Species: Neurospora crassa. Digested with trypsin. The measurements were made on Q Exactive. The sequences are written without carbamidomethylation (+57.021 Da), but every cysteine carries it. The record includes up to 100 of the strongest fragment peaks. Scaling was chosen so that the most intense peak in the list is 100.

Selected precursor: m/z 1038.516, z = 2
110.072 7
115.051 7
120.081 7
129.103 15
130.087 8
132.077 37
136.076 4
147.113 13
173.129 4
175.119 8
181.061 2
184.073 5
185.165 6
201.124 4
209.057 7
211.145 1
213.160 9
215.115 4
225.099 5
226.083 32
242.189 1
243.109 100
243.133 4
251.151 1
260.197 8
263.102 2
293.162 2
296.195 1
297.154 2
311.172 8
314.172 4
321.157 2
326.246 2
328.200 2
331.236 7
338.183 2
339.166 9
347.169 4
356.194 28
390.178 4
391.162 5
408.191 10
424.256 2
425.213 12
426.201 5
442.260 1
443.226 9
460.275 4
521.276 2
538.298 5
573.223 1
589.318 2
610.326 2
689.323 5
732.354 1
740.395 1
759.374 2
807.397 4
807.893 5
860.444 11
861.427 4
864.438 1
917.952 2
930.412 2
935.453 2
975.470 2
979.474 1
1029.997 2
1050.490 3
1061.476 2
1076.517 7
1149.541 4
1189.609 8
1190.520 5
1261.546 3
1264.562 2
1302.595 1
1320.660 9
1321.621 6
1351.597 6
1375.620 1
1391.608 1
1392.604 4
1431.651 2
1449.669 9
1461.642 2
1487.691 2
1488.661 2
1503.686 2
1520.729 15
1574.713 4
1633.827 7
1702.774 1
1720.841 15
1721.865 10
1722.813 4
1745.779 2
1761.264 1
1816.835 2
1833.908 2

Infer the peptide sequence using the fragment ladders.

The neutral mass calculated from the precursor m/z 1038.516 and charge 2+ is 2075.017 Da.

y ions in order from the C-terminus, measured from water plus a proton (19.018):
y1 147.113: +128.095 = K
y2 260.197: +113.084 = L/I
y3 331.236: +71.039 = A
y4 460.275: +129.039 = E
y5 589.318: +129.043 = E
y7 860.444: +271.126 = maybe D + R; order not shown
y8 975.470: +115.026 = D
y9 1076.517: +101.047 = T
y10 1189.609: +113.092 = L/I
y11 1320.660: +131.051 = M
y13 1520.729: +200.069 = maybe A + E; order not shown
y14 1633.827: +113.098 = L/I
y15 1720.841: +87.014 = S
y16 1833.908: +113.067 = L/I
End of the y ladder to MH+: 242.12 = maybe E + L/I, or N + Q; order not shown

b series, N-terminal residue first, counted from a proton (1.007):
b2 243.109: +242.102 = maybe N + Q; order not shown
b3 356.194: +113.085 = L/I
b4 443.226: +87.032 = S
b? 1816.835: +1373.609 = a stretch of undetermined residues
From the end of the b ladder to the whole peptide (MH+, less water): 241.18 = maybe K + L/I; order not shown

What the steps support is [242.102 Da]LSL[200.069 Da]MLTD[271.126 Da]EEALK; they leave the rest open. L = Leu or Ile.

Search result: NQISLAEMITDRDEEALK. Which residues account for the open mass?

The gap of 242.102 is NQ, calculated 242.102.
The gap of 200.069 is AE, calculated 200.080.
The gap of 271.126 is RD, calculated 271.128.
Whole peptide: calculated 2075.020 Da, measured 2075.017.

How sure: near certain, 99%
Peak assignments: 129.103 y1-18; 130.087 y1-17; 147.113 y1; 173.129 internal IS-28; 201.124 internal IS; 215.115 a2; 225.099 b2-18; 226.083 b2-17; 243.109 b2; 260.197 y2; 314.172 internal LAE; 328.200 a3; 331.236 y3; 338.183 b3-18; 339.166 b3-17; 356.194 b3; 425.213 b4-18; 426.201 b4-17; 442.260 y4-18; 443.226 b4; 460.275 y4; 538.298 b5-18; 589.318 y5; 610.326 b6-17; 860.444 y7; 975.470 y8; 1029.997 prec-17^2+; 1076.517 y9; 1189.609 y10; 1320.660 y11; 1431.651 y12-18; 1449.669 y12; 1487.691 b13; 1503.686 y13-17; 1520.729 y13; 1633.827 y14; 1720.841 y15; 1745.779 b15; 1816.835 b16; 1833.908 y16